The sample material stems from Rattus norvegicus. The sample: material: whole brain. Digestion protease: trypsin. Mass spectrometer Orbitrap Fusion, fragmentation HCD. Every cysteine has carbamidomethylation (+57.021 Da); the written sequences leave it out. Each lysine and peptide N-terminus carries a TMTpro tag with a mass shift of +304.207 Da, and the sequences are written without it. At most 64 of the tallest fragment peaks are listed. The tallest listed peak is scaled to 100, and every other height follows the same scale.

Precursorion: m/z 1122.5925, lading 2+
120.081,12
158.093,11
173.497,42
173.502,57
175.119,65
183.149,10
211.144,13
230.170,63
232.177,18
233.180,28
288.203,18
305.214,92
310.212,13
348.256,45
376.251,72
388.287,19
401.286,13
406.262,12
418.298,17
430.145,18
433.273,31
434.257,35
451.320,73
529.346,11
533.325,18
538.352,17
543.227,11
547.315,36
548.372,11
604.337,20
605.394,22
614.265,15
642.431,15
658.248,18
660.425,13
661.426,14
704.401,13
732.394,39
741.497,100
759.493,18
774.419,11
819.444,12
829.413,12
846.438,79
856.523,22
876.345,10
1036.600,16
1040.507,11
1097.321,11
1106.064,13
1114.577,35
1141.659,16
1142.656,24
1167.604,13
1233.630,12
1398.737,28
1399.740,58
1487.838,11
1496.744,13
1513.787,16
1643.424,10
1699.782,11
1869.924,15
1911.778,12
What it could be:
* AGNGQNPCGVEDVLQLLR - firm
Elemental formula: C88[13C]7H159N27[15N]2O31S | Mass error: +2.3 ppm | Matched intensity: 46% | Measured neutral mass: 2243.170 Da | Residues whose order the peaks leave open: P7-C8, G9-E11
Ions assigned:
- y6, 741.497
- cleaved tag, 305.214
- b6, 846.438
- b1, 376.251
- y1, 175.119
- a1, 348.256
- b5, 732.394
- b3, 547.315
- b2, 433.273
- y12, 1398.737
- y7, 856.523
- b4, 604.337
- int(PCGVED), 658.248
- y2, 288.203
- y10, 1141.659
- y5, 642.431
- y3, 401.286
- a5, 704.401
- b6-NH3, 829.413
- y4, 529.346
- y1-NH3, 158.093